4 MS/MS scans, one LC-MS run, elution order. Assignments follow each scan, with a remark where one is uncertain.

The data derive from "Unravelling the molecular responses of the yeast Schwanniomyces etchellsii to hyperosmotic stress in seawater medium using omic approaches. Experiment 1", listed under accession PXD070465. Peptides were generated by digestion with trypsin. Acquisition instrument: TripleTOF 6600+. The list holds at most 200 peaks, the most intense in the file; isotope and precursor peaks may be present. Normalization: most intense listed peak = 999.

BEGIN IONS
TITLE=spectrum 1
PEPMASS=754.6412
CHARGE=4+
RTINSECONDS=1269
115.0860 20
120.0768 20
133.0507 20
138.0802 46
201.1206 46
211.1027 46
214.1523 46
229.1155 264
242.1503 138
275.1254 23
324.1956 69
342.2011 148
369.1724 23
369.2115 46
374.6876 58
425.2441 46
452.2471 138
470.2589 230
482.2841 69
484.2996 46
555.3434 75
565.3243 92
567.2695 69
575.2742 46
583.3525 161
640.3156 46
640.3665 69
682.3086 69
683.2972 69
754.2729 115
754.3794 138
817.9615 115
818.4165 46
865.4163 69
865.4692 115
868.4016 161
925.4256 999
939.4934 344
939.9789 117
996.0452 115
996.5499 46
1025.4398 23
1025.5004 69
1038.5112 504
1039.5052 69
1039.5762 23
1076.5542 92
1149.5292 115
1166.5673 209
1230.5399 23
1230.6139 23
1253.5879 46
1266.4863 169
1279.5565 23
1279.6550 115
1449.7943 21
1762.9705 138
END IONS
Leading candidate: VSVHNQTVC[Carbamidomethyl]LDGASVVQHALGKNEVTPR (prob. 0.60); else none of these (prob. 0.40)
Marked peaks: b7-H2O(2+) (374.6876); y15(2+) (817.9615); b8 (865.4692); y18(2+) (939.4934); y19(2+) (996.0452); y19(2+)+i (996.5499); b9 (1025.5004); b11 (1253.5879); y17 (1762.9705)

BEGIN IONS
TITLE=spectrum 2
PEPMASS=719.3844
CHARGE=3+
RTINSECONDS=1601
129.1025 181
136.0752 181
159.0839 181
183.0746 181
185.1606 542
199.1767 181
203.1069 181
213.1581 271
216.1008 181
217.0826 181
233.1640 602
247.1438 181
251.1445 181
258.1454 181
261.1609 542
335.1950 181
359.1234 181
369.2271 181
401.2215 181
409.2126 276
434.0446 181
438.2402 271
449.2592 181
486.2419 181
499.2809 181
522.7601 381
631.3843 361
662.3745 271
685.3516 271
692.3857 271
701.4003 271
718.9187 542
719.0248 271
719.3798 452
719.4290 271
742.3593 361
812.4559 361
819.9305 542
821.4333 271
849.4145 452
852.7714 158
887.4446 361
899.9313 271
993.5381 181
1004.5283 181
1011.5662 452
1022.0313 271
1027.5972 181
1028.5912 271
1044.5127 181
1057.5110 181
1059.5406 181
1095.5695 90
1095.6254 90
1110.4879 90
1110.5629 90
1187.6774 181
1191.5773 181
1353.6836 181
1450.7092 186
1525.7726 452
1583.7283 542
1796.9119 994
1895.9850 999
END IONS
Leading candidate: LFVSAIGDDQVAQLNHLTSK (prob. 0.90)
Marked peaks: y1-H2O (129.1025); a2 (233.1640); int VSA (258.1454); b2 (261.1609); y3 (335.1950); int DDQ (359.1234); b6 (631.3843); y7 (812.4559); y15(2+) (819.9305); y9-H2O (993.5381); y9 (1011.5662); y19(2+) (1022.0313); y13-H2O (1450.7092); y14 (1525.7726); y17 (1796.9119); y18 (1895.9850)

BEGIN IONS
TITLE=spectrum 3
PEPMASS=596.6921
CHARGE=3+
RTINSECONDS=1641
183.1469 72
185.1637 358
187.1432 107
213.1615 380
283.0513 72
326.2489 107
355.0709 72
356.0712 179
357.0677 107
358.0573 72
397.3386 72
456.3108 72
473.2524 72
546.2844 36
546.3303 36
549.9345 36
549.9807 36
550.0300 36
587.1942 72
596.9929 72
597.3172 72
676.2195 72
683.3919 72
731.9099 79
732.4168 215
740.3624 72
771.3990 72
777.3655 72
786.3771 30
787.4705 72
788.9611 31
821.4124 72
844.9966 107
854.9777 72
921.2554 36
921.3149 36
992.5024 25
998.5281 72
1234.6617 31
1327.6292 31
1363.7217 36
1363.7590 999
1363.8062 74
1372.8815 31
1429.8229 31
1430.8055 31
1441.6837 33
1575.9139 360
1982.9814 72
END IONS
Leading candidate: VLLVPLSSHADLSPIVK (prob. 0.90)
Marked peaks: a2 (185.1637); b2 (213.1615); b3 (326.2489); y4 (456.3108); y14(2+) (731.9099); y16(2+) (844.9966); y13 (1363.7590); b14 (1429.8229); y15 (1575.9139)

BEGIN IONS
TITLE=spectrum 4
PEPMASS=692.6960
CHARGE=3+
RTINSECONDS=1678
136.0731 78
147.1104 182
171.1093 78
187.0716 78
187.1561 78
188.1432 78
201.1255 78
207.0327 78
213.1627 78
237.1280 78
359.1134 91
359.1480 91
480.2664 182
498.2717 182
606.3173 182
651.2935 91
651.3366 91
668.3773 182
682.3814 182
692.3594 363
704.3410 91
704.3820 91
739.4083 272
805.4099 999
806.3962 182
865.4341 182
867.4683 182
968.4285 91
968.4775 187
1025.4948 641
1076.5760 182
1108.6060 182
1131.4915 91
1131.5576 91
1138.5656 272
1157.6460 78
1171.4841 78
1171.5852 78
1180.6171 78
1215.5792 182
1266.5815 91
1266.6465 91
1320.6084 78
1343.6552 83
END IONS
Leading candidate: GALGAAGAVAAGALGYGAADASSVK (prob. 0.90)
Marked peaks: imm. Y (136.0731); y1 (147.1104); int AD (187.0716); b7-H2O (480.2664); b7 (498.2717); y6 (606.3173); b9 (668.3773); b10 (739.4083); y9 (805.4099); b12 (867.4683); y10 (968.4775); y11 (1025.4948); b15 (1108.6060); y12 (1138.5656); y14 (1266.6465)